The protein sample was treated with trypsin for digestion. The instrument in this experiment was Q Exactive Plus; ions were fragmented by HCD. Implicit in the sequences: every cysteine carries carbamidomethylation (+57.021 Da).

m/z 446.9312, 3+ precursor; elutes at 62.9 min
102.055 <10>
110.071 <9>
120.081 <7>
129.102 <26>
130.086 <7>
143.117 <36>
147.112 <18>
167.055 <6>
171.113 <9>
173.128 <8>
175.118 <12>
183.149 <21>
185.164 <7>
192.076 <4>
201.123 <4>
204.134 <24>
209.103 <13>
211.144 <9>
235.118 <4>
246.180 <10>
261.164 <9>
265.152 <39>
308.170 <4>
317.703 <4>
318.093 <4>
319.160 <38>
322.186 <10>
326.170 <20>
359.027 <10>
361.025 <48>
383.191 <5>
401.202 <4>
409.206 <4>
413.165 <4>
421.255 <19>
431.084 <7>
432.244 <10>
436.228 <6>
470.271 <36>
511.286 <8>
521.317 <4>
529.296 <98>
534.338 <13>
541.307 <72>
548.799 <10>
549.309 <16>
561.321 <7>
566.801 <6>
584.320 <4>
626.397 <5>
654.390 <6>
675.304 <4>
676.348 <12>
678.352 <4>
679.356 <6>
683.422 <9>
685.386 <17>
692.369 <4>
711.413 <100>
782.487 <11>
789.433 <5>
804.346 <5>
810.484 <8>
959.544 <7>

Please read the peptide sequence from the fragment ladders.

Precursor m/z = 446.9312, charge = 3+, neutral mass = 1337.772 Da.

From the C-terminus, the y series, with water plus one proton (19.018) as its origin:
y1 147.112: +128.094 = K
y2 204.134: +57.022 = G
y3 319.160: +115.026 = D
y4 432.244: +113.084 = L/I
y5 529.296: +97.052 = P
y ion 685.386: +156.090 = a mass that would fit R, or G + V
Last y -> MH+ (whole peptide): 653.39 = a gap (residues unknown)

b ladder from the N-terminus, baseline proton = 1.007:
b ion 470.271: +469.264 = a gap (residues unknown)
b ion 541.307: +71.036 = A
b ion 654.390: +113.083 = L/I
b ion 711.413: +57.023 = G
b ion 810.484: +99.071 = V

What the steps support is <gap 469.264>ALGVPLDGK; they leave the rest open. L stands for leucine or isoleucine, which have the same mass.

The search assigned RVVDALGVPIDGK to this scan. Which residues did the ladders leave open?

RVVD weighs 469.265, for the gap of 469.264.
Total: 1337.767 Da calculated, 1337.772 Da from the precursor.

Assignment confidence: 99%
Fragment ions:
b7+	711.413
y5+	529.296
b5+	541.307
y5++	265.152
y3+	319.160
LG-CO internal	143.117
b4+	470.271
y1-H2O+	129.102
y2+	204.134
PI-CO internal	183.149
PID internal	326.170
y1+	147.112
y7+	685.386
a8+	782.487
y4+	432.244
a7+	683.422
LG internal	171.113
PI internal	211.144
y5-H2O+	511.286
b8+	810.484
y1-NH3+	130.086
b2-NH3++	120.081
b6+	654.390
PIDG internal	383.191
a6+	626.397